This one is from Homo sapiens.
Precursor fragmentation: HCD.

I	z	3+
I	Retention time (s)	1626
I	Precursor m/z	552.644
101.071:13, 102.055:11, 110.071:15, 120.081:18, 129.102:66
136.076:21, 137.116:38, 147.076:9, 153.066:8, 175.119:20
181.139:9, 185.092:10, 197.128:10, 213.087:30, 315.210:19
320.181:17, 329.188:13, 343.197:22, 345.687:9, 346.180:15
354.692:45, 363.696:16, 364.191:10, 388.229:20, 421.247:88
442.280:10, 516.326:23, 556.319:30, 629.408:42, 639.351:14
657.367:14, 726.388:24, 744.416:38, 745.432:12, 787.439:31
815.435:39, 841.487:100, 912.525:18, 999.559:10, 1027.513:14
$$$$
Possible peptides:
1. RLATNTSAPDLKNVR: 99%
PTMs: none
Molecular formula: C69H122N24O23
Calculated mass: 1654.9115 Da
Bonds covered: 9 of 14
Protein match: Microtubule-associated protein 4 (MAP4, P27816)
Position in protein: 922-936
Organism: Homo sapiens
Precursor neutral mass: 1654.910 Da
Order taken from the database: R1-T4, P9-D10, N13-V14
Interpreted peaks: 175.119 = y1 | 388.229 = y3 | 516.326 = y4 | 629.408 = y5 | 315.210 = y5²⁺ | 841.487 = y7 | 421.247 = y7²⁺ | 912.525 = y8 | 999.559 = y9 | 442.280 = b4 | 556.319 = b5 | 657.367 = b6 | 329.188 = b6²⁺ | 815.435 = b8 | 1027.513 = b10 | 639.351 = b6-H2O | 320.181 = b6-H2O²⁺ | 726.388 = b7-H2O | 363.696 = b7-H2O²⁺ | 364.191 = b7-NH3²⁺ | 787.439 = a8 | 185.092 = int. PD-CO | 213.087 = int. PD